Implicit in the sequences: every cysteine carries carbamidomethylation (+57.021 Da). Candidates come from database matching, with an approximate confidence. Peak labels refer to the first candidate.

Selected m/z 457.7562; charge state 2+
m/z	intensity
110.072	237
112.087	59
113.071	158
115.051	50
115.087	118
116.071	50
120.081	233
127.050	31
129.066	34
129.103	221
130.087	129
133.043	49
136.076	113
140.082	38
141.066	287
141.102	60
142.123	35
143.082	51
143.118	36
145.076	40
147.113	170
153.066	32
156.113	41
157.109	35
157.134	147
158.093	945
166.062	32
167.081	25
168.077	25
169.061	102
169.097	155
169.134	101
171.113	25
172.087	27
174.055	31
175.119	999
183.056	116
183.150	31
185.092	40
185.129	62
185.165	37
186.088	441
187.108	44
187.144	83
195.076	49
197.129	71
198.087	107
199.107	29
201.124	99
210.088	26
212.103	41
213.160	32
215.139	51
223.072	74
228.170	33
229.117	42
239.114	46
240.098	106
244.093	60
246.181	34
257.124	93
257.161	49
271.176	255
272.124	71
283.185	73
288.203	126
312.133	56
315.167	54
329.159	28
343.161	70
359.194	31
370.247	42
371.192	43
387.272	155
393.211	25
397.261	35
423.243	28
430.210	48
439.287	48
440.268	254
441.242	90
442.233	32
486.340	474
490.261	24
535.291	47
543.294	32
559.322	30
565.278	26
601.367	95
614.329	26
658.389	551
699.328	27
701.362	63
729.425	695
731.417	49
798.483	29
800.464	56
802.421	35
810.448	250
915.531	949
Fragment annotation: 175.119 y1, 288.203 y2, 387.272 y3, 486.340 y4, 601.367 y5, 658.389 y6, 729.425 y7, 800.464 y8, 186.088 b2, 257.124 b3, 157.109 y1-H2O, 271.176 y2-NH3, 370.247 y3-NH3, 168.077 b2-H2O, 169.061 b2-NH3, 239.114 b3-H2O, 240.098 b3-NH3, 158.093 a2, 115.087 internal AA-CO, 129.066 internal AG, 143.082 internal AA, 185.165 internal VL-CO, 213.160 internal VL, 244.093 internal AGD, 272.124 internal GDV, 343.161 internal AGDV, 371.192 internal GDVV, 112.087 Imm-R-NH3
Best candidate: NAAGDVVLR
Match probability: 99%
Other candidates: none
PTMs: none
Intensity explained: 49%
Bonds covered: 8 of 8
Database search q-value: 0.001
Source protein: Phospholipid scramblase (LOC118272381, A0A2H1W112)
Observed mass: 913.498 Da
Residues the ladder does not order: none

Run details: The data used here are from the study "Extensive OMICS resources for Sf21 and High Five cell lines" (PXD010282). Species in the dataset: Spodoptera frugiperda and Trichoplusia ni. Sample conditions: strain: Sf21; material: cells; extract: tryptic peptides, high pH reversed-phase prefractionated; method: MaxQuant Andromeda peak list, HCD FTMS. Proteolytic enzyme: trypsin. Peaks come from MaxQuant's processed lists, in which most multiply charged fragments are given as 1+.